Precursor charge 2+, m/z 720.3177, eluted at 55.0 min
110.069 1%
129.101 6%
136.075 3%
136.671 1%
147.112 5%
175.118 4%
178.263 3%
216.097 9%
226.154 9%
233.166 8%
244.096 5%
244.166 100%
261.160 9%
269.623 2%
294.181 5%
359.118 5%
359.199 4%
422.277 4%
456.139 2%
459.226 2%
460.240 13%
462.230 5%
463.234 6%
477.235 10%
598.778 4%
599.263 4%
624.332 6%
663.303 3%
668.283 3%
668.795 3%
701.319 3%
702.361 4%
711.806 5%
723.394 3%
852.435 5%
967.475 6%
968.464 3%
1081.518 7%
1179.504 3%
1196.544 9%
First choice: NEDNDEVSDKFK
Posterior probability: 0.99
Modified residues: none
Chemical formula: C59H90N16O26
Calculated monoisotopic mass: 1438.6212 Da
Mass error: -0.3 ppm
Share of listed intensity explained: 32%
Cleavages seen: 10 of 11
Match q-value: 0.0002
Stretches of unproven order: S8-D9
Peaks accounted for: 1196.544 [y10] | 216.097 [a2] | 1081.518 [y9] | 624.332 [y5] | 967.475 [y8] | 129.101 [y1-H2O] | 244.096 [b2] | 147.112 [y1] | 294.181 [y2] | 852.435 [y7] | 359.118 [b3] | 711.806 [parent-NH3 2+] | 598.778 [y10 2+] | 422.277 [y3] | 723.394 [y6] | 1179.504 [y10-NH3] | 663.303 [y11 2+] | 456.139 [b4-NH3]

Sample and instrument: Recorded for this sample: organism: Saccharomyces cerevisiae. Digested with trypsin. Ion dissociation was performed by HCD.